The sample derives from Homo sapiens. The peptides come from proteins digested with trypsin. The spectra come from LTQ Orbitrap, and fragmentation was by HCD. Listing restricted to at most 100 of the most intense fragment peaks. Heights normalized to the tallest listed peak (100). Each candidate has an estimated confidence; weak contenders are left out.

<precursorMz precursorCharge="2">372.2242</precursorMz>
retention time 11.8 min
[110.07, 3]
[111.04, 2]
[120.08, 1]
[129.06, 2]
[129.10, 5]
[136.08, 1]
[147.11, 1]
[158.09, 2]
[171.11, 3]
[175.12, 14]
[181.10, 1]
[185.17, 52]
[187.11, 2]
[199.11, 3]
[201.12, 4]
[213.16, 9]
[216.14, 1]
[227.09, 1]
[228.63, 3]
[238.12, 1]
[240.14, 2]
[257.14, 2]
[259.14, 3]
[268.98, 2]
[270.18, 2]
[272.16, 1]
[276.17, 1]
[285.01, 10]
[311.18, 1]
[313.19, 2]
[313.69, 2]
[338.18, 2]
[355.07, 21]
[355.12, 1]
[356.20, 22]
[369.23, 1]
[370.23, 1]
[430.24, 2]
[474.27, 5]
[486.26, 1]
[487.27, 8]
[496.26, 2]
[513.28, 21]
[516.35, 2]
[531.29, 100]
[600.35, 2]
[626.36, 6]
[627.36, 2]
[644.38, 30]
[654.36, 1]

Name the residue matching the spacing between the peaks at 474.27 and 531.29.
Spacing 57.02 -> glycine (G), residue mass 57.02.

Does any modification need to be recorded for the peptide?
Modifications to report: none.

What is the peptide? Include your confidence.
VLGTPTR
Estimated probability: 0.99

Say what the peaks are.
175.12,y1
276.17,y2
474.27,y4
531.29,y5
644.38,y6
213.16,b2
270.18,b3
158.09,y1-NH3
259.14,y2-NH3
356.20,y3-NH3
228.63,y4-H2O^2
513.28,y5-H2O
257.14,y5-H2O^2
626.36,y6-H2O
313.69,y6-H2O^2
185.17,a2
171.11,int. LG
181.10,int. TP-H2O
199.11,int. TP
272.16,int. LGT

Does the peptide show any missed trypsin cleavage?
No missed sites.

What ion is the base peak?
m/z 531.29 is identified as y5, representing the last 5 residues (GTPTR), charge 1+.